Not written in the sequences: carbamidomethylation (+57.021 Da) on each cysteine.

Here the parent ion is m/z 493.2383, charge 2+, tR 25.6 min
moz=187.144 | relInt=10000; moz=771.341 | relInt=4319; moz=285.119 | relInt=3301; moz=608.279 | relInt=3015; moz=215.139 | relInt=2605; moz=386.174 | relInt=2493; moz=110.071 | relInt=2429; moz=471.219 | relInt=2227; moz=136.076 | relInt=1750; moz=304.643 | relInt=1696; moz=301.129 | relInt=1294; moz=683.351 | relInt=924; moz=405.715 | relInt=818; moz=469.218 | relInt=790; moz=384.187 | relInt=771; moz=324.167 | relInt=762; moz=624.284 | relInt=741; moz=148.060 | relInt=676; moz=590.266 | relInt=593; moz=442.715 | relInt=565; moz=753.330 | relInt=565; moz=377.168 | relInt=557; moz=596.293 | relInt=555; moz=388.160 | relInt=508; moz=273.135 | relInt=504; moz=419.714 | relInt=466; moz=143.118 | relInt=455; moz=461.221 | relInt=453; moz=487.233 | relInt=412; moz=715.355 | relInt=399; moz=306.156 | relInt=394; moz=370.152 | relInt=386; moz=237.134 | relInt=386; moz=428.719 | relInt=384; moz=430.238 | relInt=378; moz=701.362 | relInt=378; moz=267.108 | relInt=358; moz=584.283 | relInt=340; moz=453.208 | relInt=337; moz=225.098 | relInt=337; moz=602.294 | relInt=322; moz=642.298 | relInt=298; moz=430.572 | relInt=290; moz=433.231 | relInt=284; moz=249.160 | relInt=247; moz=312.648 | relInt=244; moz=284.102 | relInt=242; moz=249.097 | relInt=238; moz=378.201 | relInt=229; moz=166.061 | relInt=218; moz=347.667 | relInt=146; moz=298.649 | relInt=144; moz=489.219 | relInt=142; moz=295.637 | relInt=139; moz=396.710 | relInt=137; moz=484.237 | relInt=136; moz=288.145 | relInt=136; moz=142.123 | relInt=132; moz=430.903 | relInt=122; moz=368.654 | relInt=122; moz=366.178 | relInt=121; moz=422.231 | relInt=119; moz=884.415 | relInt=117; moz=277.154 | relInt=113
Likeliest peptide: TLYHSVHE
Reliability: confident, 99%
Other possibilities: n/a
Chemical formula: C44H64N12O14 | Theoretical neutral mass: 984.4665 Da | Protein's organism: Homo sapiens | Measured neutral mass: 984.462 Da
Matched peaks: a2+ (187.144) | y6+ (771.341) | y2+ (285.119) | y5+ (608.279) | b2+ (215.139) | y6++ (386.174) | imm(H) (110.071) | y4+ (471.219) | imm(Y) (136.076) | y5++ (304.643) | internal-YH (301.129) | b6-H2O+ (683.351) | y3+ (384.187) | internal-HSV (324.167) | y1+ (148.060) | y5-H2O+ (590.266) | y7++ (442.715) | y6-H2O+ (753.330) | y6-H2O++ (377.168) | internal-YHS (388.160) | internal-YH-CO (273.135) | b7++ (419.714) | internal-HSVH (461.221) | internal-YHSV (487.233) | internal-HSV-H2O (306.156) | internal-YHS-H2O (370.152) | internal-VH (237.134) | b6+ (701.362) | y2-H2O+ (267.108) | b5-H2O+ (584.283) | y4-H2O+ (453.208) | internal-HS (225.098) | b5+ (602.294) | internal-LY-CO (249.160) | b3+ (378.201) | y5-H2O++ (295.637) | p-H2O++ (484.237) | y3-H2O+ (366.178) | internal-LY (277.154)

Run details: Organism of origin: Homo sapiens. The experiment used HCD for fragmentation.